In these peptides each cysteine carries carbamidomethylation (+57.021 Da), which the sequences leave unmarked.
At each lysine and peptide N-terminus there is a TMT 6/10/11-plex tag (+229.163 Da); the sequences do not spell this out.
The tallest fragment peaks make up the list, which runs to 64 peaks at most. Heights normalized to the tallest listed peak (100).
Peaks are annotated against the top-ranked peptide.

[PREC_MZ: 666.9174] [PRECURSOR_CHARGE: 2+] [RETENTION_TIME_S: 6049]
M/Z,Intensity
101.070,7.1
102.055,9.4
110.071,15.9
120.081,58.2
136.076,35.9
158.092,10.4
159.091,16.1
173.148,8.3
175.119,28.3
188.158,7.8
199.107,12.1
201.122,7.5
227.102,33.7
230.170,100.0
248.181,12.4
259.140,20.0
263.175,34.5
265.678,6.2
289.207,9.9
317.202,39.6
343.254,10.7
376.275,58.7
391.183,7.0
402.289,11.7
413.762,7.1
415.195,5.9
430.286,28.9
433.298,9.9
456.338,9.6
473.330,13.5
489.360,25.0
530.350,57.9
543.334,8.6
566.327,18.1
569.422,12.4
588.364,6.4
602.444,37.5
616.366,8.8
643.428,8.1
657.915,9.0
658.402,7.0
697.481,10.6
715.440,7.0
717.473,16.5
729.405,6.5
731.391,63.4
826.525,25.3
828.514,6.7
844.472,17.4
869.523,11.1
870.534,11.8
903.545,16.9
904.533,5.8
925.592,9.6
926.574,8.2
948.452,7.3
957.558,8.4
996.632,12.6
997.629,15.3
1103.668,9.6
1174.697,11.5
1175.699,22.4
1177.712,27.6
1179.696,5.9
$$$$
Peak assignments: 230.17 [whole tag], 731.39 [b4], 376.28 [y1], 317.20 [b1], 602.44 [y3], 430.29 [b2], 489.36 [y2], 844.47 [b5], 903.55 [y5], 717.47 [y4], 159.09 [immonium W], 402.29 [a2], 289.21 [a1], 657.92 [precursor-H2O++], 616.37 [b3], 957.56 [b6], 658.40 [precursor-NH3++], 415.20 [int LWD]
Top candidate: SLWDLLK
Match probability: 0.99
Precursor mass error: -1.2 ppm; Intensity explained: 41%; Backbone bonds with an ion: 6 of 6; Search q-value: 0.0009

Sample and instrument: Source organism: Bos taurus. enzyme=trypsin. Data acquired on Q Exactive.